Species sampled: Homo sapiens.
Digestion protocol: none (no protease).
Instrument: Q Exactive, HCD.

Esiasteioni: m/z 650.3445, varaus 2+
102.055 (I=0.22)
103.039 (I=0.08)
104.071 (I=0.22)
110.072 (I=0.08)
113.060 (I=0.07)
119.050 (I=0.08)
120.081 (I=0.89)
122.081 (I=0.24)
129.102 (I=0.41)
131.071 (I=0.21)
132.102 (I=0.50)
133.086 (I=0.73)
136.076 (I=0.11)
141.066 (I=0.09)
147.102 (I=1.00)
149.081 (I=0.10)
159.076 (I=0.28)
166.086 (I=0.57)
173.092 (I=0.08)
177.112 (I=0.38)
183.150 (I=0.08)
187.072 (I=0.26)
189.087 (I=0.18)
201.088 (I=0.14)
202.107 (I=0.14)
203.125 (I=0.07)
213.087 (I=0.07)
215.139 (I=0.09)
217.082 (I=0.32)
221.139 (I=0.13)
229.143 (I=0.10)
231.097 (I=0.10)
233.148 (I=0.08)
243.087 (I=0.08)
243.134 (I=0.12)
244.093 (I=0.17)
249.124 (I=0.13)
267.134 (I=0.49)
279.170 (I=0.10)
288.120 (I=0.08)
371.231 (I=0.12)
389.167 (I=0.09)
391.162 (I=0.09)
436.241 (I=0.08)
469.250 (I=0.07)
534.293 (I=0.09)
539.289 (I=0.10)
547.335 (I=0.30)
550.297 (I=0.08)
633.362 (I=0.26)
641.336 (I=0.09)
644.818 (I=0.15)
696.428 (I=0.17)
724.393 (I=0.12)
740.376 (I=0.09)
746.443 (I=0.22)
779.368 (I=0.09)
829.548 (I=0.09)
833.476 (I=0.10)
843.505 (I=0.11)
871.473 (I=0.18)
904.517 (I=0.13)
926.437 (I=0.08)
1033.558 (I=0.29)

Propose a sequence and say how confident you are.
KEIYVISAETF
Est. probability: 99%
Competing matches: n/a

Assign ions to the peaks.
y_1 166.086; y_2 267.134; b_3 371.231; b_4 534.293; b_5 633.362; b_6 746.443; b_7 833.476; b_8 904.517; b_9 1033.558; y_2-H2O 249.124; parent-H2O(2+) 641.336; internal SAE 288.120; internal SAET 389.167; immonium E 102.055; immonium F 120.081; immonium Y 136.076